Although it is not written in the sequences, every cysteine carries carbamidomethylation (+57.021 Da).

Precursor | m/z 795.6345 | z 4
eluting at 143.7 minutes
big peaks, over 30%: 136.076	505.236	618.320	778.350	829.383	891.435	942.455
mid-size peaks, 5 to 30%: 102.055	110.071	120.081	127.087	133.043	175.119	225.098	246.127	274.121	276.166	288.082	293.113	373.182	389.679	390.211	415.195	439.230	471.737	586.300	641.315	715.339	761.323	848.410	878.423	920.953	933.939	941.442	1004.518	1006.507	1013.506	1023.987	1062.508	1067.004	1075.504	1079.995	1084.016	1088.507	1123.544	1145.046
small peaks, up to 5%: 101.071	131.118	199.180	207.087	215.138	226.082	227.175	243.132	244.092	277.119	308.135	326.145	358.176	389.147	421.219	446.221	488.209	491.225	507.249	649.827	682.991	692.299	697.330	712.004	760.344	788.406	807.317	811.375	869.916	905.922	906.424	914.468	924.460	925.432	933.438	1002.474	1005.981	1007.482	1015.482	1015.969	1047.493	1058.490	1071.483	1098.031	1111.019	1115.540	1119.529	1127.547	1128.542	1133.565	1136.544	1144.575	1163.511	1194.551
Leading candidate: HSTIFENLANK(carb)ADRDQYELLCLDNTR - secure
Modified residues: carbamylation on K11; Chemical formula: C134H211N41O47S; Precursor error: -0.4 ppm; Backbone bonds with an ion: 22 of 25; Protein: Serotransferrin (TF, P02787); Location: 226-251; Protein's organism: Homo sapiens; Measured neutral mass: 3178.509 Da
Peak identities: 101.071: imm. Q; 102.055: imm. E; 110.071: imm. H; 120.081: imm. F; 133.043: imm. C(cam); 136.076: imm. Y; 175.119: y1; 199.180: internal LL-CO; 207.087: b2-H2O; 215.138: internal TI; 225.098: b2; 226.082: internal EN-H2O; 227.175: internal LL; 243.132: internal EL; 244.092: internal EN; 246.127: internal LC-CO; 274.121: internal LC; 276.166: y2; 277.119: internal FE; 293.113: internal YE; 308.135: b3-H2O; 326.145: b3; 358.176: b6^2+; 373.182: y3-NH3; 389.147: internal CLD; 389.679: y6^2+; 390.211: y3; 415.195: b7^2+; 421.219: b4-H2O; 439.230: b4; 446.221: y7^2+; 471.737: b8^2+; 488.209: y4-NH3; 505.236: y4; 586.300: b5; 618.320: y5; 641.315: b11-NH3^2+; 649.827: b11^2+; 682.991: b17^3+; 697.330: b6-H2O; 715.339: b6; 760.344: y6-H2O; 761.323: y6-NH3; 778.350: y6; 811.375: b7-H2O; 829.383: b7; 848.410: y13^2+; 869.916: b15-NH3^2+; 878.423: b15^2+; 891.435: y7; 905.922: y14^2+; 906.424: y14^2+ iso1; 924.460: b8-H2O; 925.432: b8-NH3; 933.939: b16-NH3^2+; 941.442: y15^2+; 1002.474: b25^3+; 1004.518: y8; 1013.506: b9; 1023.987: b17^2+; 1075.504: y17-NH3^2+; 1079.995: b18-NH3^2+; 1084.016: y17^2+; 1088.507: b18^2+; 1111.019: y18-NH3^2+; 1119.529: y18^2+; 1127.547: b10; 1128.542: b10 iso1; 1133.565: y9; 1136.544: b19-NH3^2+; 1145.046: b19^2+

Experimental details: This sample is of Homo sapiens origin. The protease here was trypsin. Fragmented using HCD.